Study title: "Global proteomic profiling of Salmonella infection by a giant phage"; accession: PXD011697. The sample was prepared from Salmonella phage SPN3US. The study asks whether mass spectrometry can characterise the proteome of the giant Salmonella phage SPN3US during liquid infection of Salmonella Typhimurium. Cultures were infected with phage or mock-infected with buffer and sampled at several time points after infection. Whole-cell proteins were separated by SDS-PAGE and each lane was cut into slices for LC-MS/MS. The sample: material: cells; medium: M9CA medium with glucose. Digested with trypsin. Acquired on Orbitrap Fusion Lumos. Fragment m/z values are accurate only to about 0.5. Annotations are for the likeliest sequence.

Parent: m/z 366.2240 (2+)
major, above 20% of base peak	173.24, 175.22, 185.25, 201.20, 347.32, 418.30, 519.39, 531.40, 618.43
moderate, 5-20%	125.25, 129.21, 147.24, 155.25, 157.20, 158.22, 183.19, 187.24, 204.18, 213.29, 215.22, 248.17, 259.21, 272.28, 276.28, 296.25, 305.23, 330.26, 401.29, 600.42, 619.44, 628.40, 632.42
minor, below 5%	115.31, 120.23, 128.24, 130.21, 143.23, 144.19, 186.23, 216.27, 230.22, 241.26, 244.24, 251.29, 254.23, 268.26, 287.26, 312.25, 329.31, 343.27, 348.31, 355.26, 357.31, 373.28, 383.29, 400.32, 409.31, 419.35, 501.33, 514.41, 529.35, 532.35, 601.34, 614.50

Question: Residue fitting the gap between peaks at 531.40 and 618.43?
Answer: Measured gap 87.03 versus residue mass 87.03: a match to serine (S).

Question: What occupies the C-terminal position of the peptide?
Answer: Arginine (R)

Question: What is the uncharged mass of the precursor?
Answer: Result 730.433 Da; calc: (m/z − 1.00728) × 2.

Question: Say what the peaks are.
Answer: y1-H2O (157.20) | a2 (173.24) | y1 (175.22) | b2-H2O (183.19) | b2 (201.20) | y2-NH3 (259.21) | y2 (276.28) | b3-H2O (296.25) | y3-H2O (329.31) | y3-NH3 (330.26) | y3 (347.32) | y4-H2O (400.32) | y4-NH3 (401.29) | y4 (418.30) | y4 M+1 (419.35) | y5-NH3 (514.41) | y5 (531.40) | y5 M+1 (532.35) | y6-H2O (600.42) | y6 (618.43) | y6 M+1 (619.44)

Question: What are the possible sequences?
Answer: LSLAATR - very strong

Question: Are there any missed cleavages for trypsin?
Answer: Zero missed sites.

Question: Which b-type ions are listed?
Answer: b2.

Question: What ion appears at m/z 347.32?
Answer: m/z 347.32 corresponds to y3, i.e. the last 3 residues (ATR), charge 1+.

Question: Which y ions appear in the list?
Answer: y1, y2, y3, y4, y5 and y6.